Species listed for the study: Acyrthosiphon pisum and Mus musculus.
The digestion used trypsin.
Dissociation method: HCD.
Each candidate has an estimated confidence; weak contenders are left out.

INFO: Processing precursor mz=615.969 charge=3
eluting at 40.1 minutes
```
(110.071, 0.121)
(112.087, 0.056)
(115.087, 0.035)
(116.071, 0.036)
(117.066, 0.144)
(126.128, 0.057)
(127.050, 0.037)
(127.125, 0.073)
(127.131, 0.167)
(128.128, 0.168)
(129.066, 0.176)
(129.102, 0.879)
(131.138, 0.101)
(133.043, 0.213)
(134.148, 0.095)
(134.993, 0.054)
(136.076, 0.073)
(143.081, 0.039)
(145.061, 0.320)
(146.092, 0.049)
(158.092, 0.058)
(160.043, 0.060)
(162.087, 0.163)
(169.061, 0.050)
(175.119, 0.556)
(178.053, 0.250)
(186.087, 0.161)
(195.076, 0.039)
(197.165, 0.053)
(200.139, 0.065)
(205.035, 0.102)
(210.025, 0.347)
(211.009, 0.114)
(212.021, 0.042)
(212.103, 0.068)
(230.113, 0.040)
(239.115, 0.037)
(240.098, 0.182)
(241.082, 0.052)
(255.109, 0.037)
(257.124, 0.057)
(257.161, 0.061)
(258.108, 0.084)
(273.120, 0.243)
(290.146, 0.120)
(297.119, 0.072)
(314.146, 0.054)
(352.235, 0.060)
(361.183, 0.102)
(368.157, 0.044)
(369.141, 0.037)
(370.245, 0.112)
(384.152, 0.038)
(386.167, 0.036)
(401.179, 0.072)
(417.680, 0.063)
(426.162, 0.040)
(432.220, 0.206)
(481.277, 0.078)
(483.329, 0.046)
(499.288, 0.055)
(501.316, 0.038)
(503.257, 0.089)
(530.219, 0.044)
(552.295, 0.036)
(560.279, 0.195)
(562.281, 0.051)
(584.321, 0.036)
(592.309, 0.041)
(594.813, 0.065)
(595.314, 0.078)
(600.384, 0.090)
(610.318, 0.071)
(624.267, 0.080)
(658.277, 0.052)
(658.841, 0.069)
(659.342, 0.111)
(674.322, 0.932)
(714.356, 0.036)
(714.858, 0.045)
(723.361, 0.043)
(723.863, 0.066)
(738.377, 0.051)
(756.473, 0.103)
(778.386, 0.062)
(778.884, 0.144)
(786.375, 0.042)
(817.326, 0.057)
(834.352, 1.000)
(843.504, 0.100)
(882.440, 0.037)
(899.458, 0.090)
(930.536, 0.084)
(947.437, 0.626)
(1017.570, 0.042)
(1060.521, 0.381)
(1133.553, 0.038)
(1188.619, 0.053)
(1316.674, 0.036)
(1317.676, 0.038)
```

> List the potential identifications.
SGQQEGAKLLC[+57.0215]GGGAAADR, secure, 99%

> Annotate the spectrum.
175.119 y1
290.146 y2
361.183 y3
432.220 y4
503.257 y5
560.279 y6
674.322 y8
834.352 y9
417.680 y9 2+
947.437 y10
1060.521 y11
1188.619 y12
594.813 y12 2+
1316.674 y14
658.841 y14 2+
723.361 y15 2+
145.061 b2
273.120 b3
401.179 b4
530.219 b5
658.277 b7
786.375 b8
899.458 b9
778.884 b17 2+
158.092 y1-NH3
817.326 y9-NH3
714.356 y15-H2O 2+
778.386 y16-H2O 2+
127.050 b2-H2O
255.109 b3-H2O
384.152 b4-NH3
117.066 a2
115.087 int AA-CO
129.066 int GA
143.081 int AA
186.087 int GQ
200.139 int AK
230.113 int QE-CO
240.098 int QE-H2O
257.124 int QQ
257.161 int GAK
258.108 int QE
314.146 int GQQ
368.157 int QQE-H2O
370.245 int GAKL
386.167 int QQE
112.087 imm(R-NH3)
133.043 imm(C(cam))
595.314 y12 2+ isotope
714.858 y15-H2O 2+ isotope
723.863 y15 2+ isotope
1317.676 y14 isotope

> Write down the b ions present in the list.
b2, b3, b4, b5, b7, b8, b9 and b17.

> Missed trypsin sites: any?
1 found, after K8.

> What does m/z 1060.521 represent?
Peak at m/z 1060.521, assigned y11: the last 11 residues (LLCGGGAAADR), charge 1+.